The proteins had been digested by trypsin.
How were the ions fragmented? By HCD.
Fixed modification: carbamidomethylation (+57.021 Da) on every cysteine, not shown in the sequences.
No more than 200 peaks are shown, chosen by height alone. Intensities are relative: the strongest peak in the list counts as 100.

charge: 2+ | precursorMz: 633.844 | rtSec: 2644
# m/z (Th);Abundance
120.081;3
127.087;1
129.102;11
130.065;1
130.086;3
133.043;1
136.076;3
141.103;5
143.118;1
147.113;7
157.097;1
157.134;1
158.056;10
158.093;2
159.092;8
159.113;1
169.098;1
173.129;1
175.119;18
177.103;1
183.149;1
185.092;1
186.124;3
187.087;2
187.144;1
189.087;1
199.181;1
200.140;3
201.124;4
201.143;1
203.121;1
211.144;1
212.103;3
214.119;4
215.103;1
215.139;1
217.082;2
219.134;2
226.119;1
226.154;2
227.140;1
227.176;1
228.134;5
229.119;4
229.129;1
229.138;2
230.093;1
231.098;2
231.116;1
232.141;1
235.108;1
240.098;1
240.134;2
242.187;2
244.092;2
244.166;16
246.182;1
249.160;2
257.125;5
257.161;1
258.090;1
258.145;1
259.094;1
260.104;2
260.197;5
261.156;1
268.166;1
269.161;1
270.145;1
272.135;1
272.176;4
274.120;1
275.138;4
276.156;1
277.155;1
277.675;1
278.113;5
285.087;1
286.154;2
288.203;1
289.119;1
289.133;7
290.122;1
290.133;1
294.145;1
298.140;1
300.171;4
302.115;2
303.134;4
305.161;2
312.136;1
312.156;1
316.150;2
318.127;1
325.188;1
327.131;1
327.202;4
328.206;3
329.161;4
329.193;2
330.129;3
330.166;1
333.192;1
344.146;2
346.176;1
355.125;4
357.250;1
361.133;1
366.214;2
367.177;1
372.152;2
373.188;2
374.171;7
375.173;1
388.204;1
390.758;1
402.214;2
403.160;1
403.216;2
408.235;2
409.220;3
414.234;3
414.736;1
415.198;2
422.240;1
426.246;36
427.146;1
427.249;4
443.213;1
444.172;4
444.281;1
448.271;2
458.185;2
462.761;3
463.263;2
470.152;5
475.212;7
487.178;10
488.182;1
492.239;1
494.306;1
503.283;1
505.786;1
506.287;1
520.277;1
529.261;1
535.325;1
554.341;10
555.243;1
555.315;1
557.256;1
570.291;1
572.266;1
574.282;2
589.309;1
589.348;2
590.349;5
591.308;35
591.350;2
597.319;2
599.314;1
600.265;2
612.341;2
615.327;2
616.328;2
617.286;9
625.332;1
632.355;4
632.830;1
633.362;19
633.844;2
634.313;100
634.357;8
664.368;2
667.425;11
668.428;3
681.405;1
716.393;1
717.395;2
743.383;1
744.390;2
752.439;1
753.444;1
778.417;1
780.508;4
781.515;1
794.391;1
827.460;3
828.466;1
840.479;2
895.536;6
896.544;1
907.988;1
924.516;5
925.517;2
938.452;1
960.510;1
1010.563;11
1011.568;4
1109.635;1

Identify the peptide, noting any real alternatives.
  [Carbamyl]-NVDDILKPPGR (0.99)

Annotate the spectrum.
| m/z | ion |
|---|---|
| 175.119 | y1 |
| 232.141 | y2 |
| 329.193 | y3 |
| 426.246 | y4 |
| 554.341 | y5 |
| 277.675 | y5²⁺ |
| 667.425 | y6 |
| 780.508 | y7 |
| 390.758 | y7²⁺ |
| 895.536 | y8 |
| 448.271 | y8²⁺ |
| 1010.563 | y9 |
| 505.786 | y9²⁺ |
| 1109.635 | y10 |
| 555.315 | y10²⁺ |
| 158.056 | b1 |
| 257.125 | b2 |
| 372.152 | b3 |
| 487.178 | b4 |
| 600.265 | b5 |
| 158.093 | y1-NH3 |
| 408.235 | y4-H2O |
| 409.220 | y4-NH3 |
| 269.161 | y5-NH3²⁺ |
| 240.098 | b2-NH3 |
| 355.125 | b3-NH3 |
| 470.152 | b4-NH3 |
| 229.129 | a2 |
| 572.266 | a5 |
| 625.332 | p-NH3²⁺ |
| 633.844 | p²⁺ |
| 330.129 | internal VDD |
| 344.146 | internal DDI |
| 443.213 | internal VDDI |
| 427.249 | y4 M+1 |
| 488.182 | b4 M+1 |
| 506.287 | y9²⁺ M+1 |
| 668.428 | y6 M+1 |
| 781.515 | y7 M+1 |
| 896.544 | y8 M+1 |
| 1011.568 | y9 M+1 |

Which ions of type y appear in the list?
y1, y2, y3, y4, y5, y6, y7, y8, y9 and y10.

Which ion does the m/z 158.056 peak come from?
The annotation at m/z 158.056 is b1, which stands for the first residue (N), charge 1+.

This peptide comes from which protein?
YLP motif-containing protein 1 (YLPM1, P49750), residues 1818 to 1828.